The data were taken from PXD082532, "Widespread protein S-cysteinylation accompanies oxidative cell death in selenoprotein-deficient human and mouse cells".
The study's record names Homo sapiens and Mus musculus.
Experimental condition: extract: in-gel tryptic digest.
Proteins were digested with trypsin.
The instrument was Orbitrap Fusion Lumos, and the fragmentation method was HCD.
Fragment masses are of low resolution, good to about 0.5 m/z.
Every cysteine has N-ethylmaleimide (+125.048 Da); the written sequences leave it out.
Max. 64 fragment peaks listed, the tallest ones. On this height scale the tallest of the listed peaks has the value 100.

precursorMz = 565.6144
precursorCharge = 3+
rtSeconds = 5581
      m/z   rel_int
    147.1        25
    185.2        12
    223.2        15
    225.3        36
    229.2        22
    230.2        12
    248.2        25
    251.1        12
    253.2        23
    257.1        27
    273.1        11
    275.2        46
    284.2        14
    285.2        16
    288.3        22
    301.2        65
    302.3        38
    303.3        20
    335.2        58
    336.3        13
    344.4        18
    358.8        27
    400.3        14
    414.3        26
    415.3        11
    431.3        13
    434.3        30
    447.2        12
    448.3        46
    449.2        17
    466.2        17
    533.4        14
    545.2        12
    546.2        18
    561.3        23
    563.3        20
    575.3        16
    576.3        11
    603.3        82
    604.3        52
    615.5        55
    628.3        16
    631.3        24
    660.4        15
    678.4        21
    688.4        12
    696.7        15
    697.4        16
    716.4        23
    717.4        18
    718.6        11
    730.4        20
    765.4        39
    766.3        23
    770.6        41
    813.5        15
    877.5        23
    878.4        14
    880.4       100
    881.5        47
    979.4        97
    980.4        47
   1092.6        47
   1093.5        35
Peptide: [Acetyl]-LFYHIVDSDEVSTK [0.85]
Modifications: acetylation on the N-terminus | Molecular formula: C77H115N17O26 | Monoisotopic mass: 1693.8199 Da | Mass error: +0.9 ppm | Explained intensity: 60% | Bonds covered: 13 of 13 | Stretches of unproven order: none
Identified fragments:
y1 147.1
y2 248.2
a2 275.2
b2-H2O 285.2
y3 335.2
b5++ 358.8
y4 434.3
b3-H2O 448.3
b3-H2O iso1 449.2
b3 466.2
y5-NH3 546.2
y5 563.3
a4 575.3
b4 603.3
y11++ 615.5
b10++ 631.3
y6 678.4
y12++ 696.7
b5 716.4
y7 765.4
y7 iso1 766.3
y13++ 770.6
y8 880.4
y8 iso1 881.5
y9 979.4
y9 iso1 980.4
y10 1092.6
y10 iso1 1093.5